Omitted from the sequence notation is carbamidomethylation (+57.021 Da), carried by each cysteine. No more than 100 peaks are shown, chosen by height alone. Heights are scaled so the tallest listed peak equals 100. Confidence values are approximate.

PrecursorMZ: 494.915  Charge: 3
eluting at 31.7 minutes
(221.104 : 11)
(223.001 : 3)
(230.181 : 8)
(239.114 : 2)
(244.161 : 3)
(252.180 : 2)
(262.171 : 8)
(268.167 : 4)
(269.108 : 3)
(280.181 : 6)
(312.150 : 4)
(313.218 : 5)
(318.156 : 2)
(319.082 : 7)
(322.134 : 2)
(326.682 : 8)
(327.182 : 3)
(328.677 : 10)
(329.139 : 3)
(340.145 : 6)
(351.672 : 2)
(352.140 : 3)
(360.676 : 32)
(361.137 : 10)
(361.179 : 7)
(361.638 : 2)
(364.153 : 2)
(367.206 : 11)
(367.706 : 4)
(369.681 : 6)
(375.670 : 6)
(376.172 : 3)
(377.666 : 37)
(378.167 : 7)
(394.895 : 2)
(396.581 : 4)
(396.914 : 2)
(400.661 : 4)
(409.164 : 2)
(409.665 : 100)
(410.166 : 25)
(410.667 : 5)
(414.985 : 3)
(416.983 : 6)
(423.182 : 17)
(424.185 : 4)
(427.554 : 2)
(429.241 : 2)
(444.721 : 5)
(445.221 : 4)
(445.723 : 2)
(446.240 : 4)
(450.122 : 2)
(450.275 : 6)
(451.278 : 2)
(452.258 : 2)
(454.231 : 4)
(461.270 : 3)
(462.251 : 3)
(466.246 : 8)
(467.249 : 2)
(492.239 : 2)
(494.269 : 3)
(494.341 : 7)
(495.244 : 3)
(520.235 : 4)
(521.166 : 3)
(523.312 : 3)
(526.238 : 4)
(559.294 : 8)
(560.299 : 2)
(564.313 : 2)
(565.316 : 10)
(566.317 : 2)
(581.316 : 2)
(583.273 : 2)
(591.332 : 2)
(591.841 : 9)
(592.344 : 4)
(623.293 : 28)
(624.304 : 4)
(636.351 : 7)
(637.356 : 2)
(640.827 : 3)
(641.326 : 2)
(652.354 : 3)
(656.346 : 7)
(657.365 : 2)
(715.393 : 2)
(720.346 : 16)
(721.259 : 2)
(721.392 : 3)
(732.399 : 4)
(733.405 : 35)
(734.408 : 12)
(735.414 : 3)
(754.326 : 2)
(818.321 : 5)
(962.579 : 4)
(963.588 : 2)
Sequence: AMHT[Phospho]PK[Label:2H(4)]PAVGEEK[Label:2H(4)]
Est. probability: 99%
Other candidates: none in contention
Mods: phosphorylation on T4, a SILAC label on K6 and a SILAC label on K13
Formula: C60H92[2H]8N17O22PS
Calculated mass: 1481.7189 Da
Explained intensity: 33%
Cleavages seen: 8 of 12
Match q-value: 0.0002
Taxon: Homo sapiens
Peak annotations:
280.18  y2
466.25  y4
565.32  y5
636.35  y6
733.41  y7
367.21  y7^2+
962.58  y9
640.83  y11^2+
427.55  y11^3+
340.15  b3
375.67  b6^2+
262.17  y2-18
715.39  y7-18
523.31  y10-98^2+
591.84  y11-98^2+
657.37  y12-98^2+
322.13  b3-18
423.18  b4-98
520.24  b5-98
652.35  b6-98
326.68  b6-98^2+
312.15  a3
462.25  p-98^3+
268.17  internal-PAV
450.12  internal-MHT[Phospho]
454.23  internal-PAVGE
583.27  internal-PAVGEE
327.18  b6-98^2+ isotope
367.71  y7^2+ isotope
376.17  b6^2+ isotope
424.19  b4-98 isotope
467.25  y4 isotope
566.32  y5 isotope
592.34  y11-98^2+ isotope
637.36  y6 isotope
641.33  y11^2+ isotope
734.41  y7 isotope
735.41  y7 2nd isotope
963.59  y9 isotope

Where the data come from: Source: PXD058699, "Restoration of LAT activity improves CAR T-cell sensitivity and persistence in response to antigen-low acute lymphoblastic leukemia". This sample is of Homo sapiens origin. Proteolysis was carried out with trypsin. Fragmentation was carried out by HCD, with Q Exactive HF-X as the instrument.